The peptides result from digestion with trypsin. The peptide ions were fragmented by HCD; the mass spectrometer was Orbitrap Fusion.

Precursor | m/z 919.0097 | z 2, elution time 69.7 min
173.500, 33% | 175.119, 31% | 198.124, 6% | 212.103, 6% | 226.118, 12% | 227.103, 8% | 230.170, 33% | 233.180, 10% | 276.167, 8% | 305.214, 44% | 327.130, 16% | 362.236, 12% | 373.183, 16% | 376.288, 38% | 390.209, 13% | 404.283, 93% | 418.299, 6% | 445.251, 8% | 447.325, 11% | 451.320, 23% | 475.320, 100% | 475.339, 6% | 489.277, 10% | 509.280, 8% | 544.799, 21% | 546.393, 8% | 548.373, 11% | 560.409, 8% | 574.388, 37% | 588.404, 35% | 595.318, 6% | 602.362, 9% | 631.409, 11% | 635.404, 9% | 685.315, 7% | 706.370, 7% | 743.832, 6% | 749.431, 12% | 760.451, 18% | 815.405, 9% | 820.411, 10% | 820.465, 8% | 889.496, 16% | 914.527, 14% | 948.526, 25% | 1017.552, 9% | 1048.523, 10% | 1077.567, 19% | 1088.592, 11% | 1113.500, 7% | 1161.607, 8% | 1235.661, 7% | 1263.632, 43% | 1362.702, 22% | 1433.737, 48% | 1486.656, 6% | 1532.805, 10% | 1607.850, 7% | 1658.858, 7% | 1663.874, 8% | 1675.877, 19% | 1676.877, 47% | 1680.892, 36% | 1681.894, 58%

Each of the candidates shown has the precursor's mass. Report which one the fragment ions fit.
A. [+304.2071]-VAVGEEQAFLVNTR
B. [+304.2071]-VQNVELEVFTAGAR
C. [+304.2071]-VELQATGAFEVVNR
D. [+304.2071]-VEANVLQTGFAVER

It's A: [+304.2071]-VAVGEEQAFLVNTR. Totals of matched b and y ions: 21 for A, 3 for B, 3 for C and 4 for D.

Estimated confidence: 0.99
Interpreted peaks: 175.119 -> y1; 276.167 -> y2; 390.209 -> y3; 489.277 -> y4; 602.362 -> y5; 749.431 -> y6; 820.465 -> y7; 948.526 -> y8; 1077.567 -> y9; 1263.632 -> y11; 1362.702 -> y12; 1433.737 -> y13; 404.283 -> b1; 475.320 -> b2; 574.388 -> b3; 631.409 -> b4; 760.451 -> b5; 889.496 -> b6; 1017.552 -> b7; 1088.592 -> b8; 1235.661 -> b9; 373.183 -> y3-NH3; 376.288 -> a1; 447.325 -> a2; 546.393 -> a3; 305.214 -> tag ion